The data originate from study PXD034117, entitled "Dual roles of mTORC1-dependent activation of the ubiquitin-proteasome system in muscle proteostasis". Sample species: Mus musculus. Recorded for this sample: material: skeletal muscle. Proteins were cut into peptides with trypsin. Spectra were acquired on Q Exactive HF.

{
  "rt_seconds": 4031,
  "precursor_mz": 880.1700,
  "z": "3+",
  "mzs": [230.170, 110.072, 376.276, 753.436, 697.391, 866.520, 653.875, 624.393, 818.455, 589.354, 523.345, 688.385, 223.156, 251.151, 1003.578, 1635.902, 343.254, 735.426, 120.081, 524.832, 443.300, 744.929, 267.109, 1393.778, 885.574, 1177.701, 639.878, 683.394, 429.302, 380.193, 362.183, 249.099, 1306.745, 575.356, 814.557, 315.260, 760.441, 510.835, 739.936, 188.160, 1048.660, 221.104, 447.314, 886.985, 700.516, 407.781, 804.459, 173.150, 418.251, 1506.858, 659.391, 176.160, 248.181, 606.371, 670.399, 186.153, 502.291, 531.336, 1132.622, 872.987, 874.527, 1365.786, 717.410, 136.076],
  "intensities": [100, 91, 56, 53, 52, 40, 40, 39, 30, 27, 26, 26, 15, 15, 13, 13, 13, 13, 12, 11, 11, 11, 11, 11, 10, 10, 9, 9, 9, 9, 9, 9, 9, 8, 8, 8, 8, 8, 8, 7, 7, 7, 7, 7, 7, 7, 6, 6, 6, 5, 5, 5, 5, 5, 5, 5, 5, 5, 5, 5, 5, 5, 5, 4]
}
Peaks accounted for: 376.28 [y1 +K[TMT6plex]], 523.35 [y2 +F], 624.39 [y3 +T], 753.44 [y4 +E], 866.52 [y5 +L], 1003.58 [y6 +H], 502.29 [y6(2+)], 1132.62 [y7 +E], 343.25 [b1 +[TMT6plex]-L], 700.52 [b2 +K[TMT6plex]], 814.56 [b3 +N], 407.78 [b3(2+)], 443.30 [b4(2+) +A], 1048.66 [b5 +Y], 524.83 [b5(2+)], 1177.70 [b6 +E], 589.35 [b6(2+)], 1306.75 [b7 +E], 653.88 [b7(2+)], 1393.78 [b8 +S], 697.39 [b8(2+)], 1506.86 [b9 +L], 1635.90 [b10 +E], 818.46 [b10(2+)], 886.99 [b11(2+) +H], 735.43 [y4-18], 688.39 [b8-18(2+)], 744.93 [b9-18(2+)], 315.26 [a1], 1365.79 [a8], 223.16 [internal HL-28], 249.10 [internal EH-18], 251.15 [internal HL], 267.11 [internal EH], 362.18 [internal LEH-18], 380.19 [internal LEH], 110.07 [immonium H], 120.08 [immonium F], 136.08 [immonium Y], 230.17 [intact tag]
Rank 1: [TMT6plex]-LK[TMT6plex]NAYEESLEHLETFK[TMT6plex] (0.90)
Mods: a TMT 6/10/11-plex tag on the N-terminus, a TMT 6/10/11-plex tag on K2 and a TMT 6/10/11-plex tag on K16
Theoretical neutral mass: 2637.4623 Da
Error: +9.8 ppm
Matched intensity: 84%
Bond coverage: 15 of 15
Precursor neutral mass: 2637.488 Da
Residues whose order the peaks leave open: none